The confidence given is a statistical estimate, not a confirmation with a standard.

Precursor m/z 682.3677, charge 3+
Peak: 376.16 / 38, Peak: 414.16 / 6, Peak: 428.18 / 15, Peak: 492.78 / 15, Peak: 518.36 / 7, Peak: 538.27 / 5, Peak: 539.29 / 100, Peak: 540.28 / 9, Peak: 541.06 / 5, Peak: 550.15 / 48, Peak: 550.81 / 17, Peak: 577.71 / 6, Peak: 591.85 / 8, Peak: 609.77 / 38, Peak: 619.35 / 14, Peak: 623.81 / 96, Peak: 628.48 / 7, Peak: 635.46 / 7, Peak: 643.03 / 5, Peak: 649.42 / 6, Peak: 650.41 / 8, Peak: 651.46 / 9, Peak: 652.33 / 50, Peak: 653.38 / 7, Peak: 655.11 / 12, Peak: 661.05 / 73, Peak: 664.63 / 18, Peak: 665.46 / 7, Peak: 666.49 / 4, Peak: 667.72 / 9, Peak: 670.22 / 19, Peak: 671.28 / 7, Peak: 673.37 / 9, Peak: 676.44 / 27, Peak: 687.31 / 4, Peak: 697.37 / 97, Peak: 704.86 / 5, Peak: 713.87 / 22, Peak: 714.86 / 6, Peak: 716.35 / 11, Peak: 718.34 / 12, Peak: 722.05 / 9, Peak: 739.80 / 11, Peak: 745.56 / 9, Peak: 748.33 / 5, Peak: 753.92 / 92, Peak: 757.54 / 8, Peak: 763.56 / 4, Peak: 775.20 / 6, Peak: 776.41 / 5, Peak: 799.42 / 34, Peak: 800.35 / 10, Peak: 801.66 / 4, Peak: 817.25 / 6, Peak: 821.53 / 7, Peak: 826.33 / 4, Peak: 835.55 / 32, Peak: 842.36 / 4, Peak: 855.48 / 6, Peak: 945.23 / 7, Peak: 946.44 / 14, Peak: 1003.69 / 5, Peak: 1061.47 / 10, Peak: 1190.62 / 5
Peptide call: (tmt)-LM(ox)EVHEDFFLYK(tmt), probability 0.99
PTMs: a TMT 6/10/11-plex tag on the N-terminus, oxidation on M2 and a TMT 6/10/11-plex tag on K12
Theoretical neutral mass: 2044.0745 Da
Precursor mass error: +3.3 ppm
Bond coverage: 9 of 11
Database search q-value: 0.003
Taxon: Homo sapiens
Interpreted peaks: [(376.16, "y(1)"), (428.18, "b(5)^2"), (492.78, "b(6)^2"), (539.29, "y(2)"), (540.28, "y(2)+i"), (550.15, "b(7)^2"), (619.35, "b(3)"), (623.81, "b(8)^2"), (652.33, "y(3)"), (653.38, "y(3)+i"), (664.63, "y(8)^2"), (676.44, "precursor-H2O^3"), (697.37, "b(9)^2"), (713.87, "y(9)^2"), (718.34, "b(4)"), (753.92, "b(10)^2"), (799.42, "y(4)"), (800.35, "y(4)+i"), (826.33, "b(11)-H2O^2"), (835.55, "b(11)^2"), (855.48, "b(5)"), (946.44, "y(5)"), (1061.47, "y(6)"), (1190.62, "y(7)")]

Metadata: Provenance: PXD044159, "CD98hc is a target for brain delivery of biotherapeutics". Sample organism: Homo sapiens. Enzymatic digestion was performed using trypsin. MS2 spectra: CID, acquired on Orbitrap Fusion. Fragment m/z values are accurate only to about 0.5.